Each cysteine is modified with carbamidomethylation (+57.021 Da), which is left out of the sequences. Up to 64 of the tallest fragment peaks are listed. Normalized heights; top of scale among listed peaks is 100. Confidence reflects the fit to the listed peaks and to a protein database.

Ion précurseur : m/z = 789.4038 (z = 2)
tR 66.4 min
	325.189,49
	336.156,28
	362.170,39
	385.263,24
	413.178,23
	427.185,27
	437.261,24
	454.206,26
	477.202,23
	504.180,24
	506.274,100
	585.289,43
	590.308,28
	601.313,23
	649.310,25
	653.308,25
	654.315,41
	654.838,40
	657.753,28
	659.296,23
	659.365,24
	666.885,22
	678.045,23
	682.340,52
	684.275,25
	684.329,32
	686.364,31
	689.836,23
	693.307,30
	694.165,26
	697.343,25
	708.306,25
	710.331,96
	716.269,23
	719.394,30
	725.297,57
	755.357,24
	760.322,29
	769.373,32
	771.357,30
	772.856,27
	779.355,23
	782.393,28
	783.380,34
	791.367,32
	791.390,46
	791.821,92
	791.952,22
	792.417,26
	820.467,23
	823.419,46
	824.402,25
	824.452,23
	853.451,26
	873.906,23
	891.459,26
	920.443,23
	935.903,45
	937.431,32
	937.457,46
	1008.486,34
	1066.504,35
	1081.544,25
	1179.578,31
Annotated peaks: 506.274 (y_4) | 653.308 (y_5 +M(+15.99)) | 710.331 (y_6 +G) | 823.419 (y_7 +I) | 937.457 (y_8 +N) | 1066.504 (y_9 +E) | 1179.578 (y_10 +L) | 693.307 (y_6-NH3) | 920.443 (y_8-NH3)
Proposed peptides:
1. AVVELENIGM(+15.99)PFSR (confidence 0.99)
Chemical formula: C69H112N18O22S; Calculated monoisotopic mass: 1576.7919 Da; Precursor error: +0.7 ppm; Bonds covered: 7 of 13; Measured neutral mass: 1576.793 Da; Residues the ladder does not order: A1-E4, P11-R14

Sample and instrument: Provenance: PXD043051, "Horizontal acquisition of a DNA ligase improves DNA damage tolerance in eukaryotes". Sample source (organism): Adineta vaga. Peptides were generated by digestion with trypsin. Analysis was carried out on timsTOF Pro.